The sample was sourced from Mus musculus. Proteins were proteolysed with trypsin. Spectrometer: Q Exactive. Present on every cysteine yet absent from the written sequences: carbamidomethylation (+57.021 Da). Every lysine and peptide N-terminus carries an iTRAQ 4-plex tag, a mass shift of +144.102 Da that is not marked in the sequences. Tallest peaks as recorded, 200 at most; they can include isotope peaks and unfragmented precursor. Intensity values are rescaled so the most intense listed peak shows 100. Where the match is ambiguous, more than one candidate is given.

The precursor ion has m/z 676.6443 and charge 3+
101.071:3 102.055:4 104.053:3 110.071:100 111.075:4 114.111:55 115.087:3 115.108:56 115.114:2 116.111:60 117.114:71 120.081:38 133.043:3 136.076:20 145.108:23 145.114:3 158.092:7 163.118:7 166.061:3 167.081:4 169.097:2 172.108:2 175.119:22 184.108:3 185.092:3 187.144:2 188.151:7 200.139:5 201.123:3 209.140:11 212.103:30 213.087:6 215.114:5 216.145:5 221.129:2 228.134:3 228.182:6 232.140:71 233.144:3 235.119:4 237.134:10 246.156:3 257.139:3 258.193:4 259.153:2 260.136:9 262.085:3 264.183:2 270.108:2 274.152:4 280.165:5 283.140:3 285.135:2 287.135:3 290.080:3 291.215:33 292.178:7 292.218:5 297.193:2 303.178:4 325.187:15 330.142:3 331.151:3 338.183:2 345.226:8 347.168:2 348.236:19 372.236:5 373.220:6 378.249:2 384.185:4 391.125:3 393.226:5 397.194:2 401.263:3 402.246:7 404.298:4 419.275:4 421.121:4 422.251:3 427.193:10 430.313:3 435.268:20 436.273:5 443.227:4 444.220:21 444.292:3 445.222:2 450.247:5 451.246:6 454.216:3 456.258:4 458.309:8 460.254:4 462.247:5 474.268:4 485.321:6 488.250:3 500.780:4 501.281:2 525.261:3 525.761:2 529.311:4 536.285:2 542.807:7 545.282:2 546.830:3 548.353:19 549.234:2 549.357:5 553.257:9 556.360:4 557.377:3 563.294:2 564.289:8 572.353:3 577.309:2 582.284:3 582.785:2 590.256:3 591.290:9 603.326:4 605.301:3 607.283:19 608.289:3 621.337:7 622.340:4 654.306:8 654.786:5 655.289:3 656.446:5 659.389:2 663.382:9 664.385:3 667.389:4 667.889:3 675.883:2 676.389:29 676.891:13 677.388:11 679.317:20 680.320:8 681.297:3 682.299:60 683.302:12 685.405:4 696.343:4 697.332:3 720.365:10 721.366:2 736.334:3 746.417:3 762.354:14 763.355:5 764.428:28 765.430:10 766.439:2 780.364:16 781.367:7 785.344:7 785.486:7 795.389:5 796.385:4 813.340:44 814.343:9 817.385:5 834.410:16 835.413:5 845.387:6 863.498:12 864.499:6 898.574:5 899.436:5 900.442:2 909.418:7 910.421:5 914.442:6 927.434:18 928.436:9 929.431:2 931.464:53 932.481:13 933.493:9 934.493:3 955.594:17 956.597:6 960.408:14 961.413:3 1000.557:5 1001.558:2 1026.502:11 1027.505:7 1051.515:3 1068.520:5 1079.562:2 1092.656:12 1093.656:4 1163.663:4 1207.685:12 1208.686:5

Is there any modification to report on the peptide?
Negative.

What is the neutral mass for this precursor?
2026.911 Da; that is (m/z − 1.00728) times 3.

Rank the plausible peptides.
FTCEMFHPNIYPDGR (0.99)

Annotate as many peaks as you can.
y1 at 175.12 | y2 at 232.14 | y3 at 347.17 | y4 at 444.22 | y5 at 607.28 | y6 at 720.37 | y7 at 834.41 | y8 at 931.46 | y9 at 1068.52 | b1 at 292.18 | b2 at 393.23 | b3 at 553.26 | b4 at 682.30 | b5 at 813.34 | b6 at 960.41 | b7^2+ at 549.23 | b9^2+ at 654.79 | y1-NH3 at 158.09 | y2-NH3 at 215.11 | y3-NH3 at 330.14 | y4-NH3 at 427.19 | y5-NH3 at 590.26 | y7-NH3 at 817.39 | y8-NH3 at 914.44 | a1 at 264.18 | a3 at 525.26 | a4 at 654.31 | a5 at 785.34 | int(PN-CO) at 184.11 | int(PD-CO) at 185.09 | int(NI-CO) at 200.14 | int(PN) at 212.10 | int(PD) at 213.09 | int(NI) at 228.13 | int(HP) at 235.12 | int(FH-CO) at 257.14 | int(TC) at 262.09 | int(PDG) at 270.11 | int(FH) at 285.14 | int(CE) at 290.08 | int(PNI) at 325.19 | int(CEM) at 421.12 | int(HPNI) at 462.25 | int(PNIY) at 488.25 | E immonium at 102.06 | M immonium at 104.05 | H immonium at 110.07 | F immonium at 120.08 | C(cam) immonium at 133.04 | Y immonium at 136.08 | intact tag at 145.11 | reporter ion at 114.11 | reporter ion at 115.11 | reporter ion at 115.11 | reporter ion at 116.11 | reporter ion at 117.11 | H immonium iso1 at 111.08 | y2 iso1 at 233.14 | y4 iso1 at 445.22 | y5 iso1 at 608.29 | b9^2+ iso1 at 655.29 | b4 iso1 at 683.30 | y6 iso1 at 721.37 | b5 iso1 at 814.34 | y7 iso1 at 835.41 | b6 iso1 at 961.41

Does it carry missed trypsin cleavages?
No site was missed.

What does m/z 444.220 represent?
m/z 444.220 = y4; the last 4 residues (PDGR), charge 1+.